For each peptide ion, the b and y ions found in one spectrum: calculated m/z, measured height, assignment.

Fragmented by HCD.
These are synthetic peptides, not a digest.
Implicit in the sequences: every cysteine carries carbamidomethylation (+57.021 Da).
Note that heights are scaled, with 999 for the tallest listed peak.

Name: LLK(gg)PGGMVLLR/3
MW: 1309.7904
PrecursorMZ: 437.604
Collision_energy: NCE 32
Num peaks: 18
175.119 280 y1
227.175 140 b2
235.160 30 b3 2+
250.681 30 y4 2+
288.203 350 y2
401.287 999 y3
421.749 120 y8 2+
469.313 200 b3
500.355 799 y4
542.818 130 y9 2+
623.388 20 b5
631.396 90 y5
680.409 120 b6
688.417 130 y6
745.439 350 y7
811.449 190 b7
842.492 569 y8
910.518 30 b8

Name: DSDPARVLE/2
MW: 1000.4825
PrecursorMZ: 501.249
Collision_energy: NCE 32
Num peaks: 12
148.060 220 y1
203.066 130 b2
261.145 40 y2
318.093 30 b3
342.706 350 y6 2+
516.314 40 y4
587.351 170 y5
642.284 90 b6
684.404 999 y6
741.353 90 b7
799.431 180 y7
854.437 70 b8

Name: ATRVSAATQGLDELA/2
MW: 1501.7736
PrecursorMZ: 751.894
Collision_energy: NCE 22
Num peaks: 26
203.139 150 y2
329.193 30 b3
332.182 30 y3
428.262 50 b4
443.741 10 b9 2+
447.209 50 y4
472.251 50 b10 2+
515.294 60 b5
528.793 90 b11 2+
560.293 20 y5
586.307 300 b12 2+
617.314 60 y6
650.828 999 b13 2+
657.368 200 b7
707.370 470 b14 2+
745.373 50 y7
758.416 110 b8
846.420 60 y8
886.474 170 b9
917.457 20 y9
943.496 50 b10
988.495 10 y10
1056.580 160 b11
1075.527 10 y11
1171.607 60 b12
1300.649 180 b13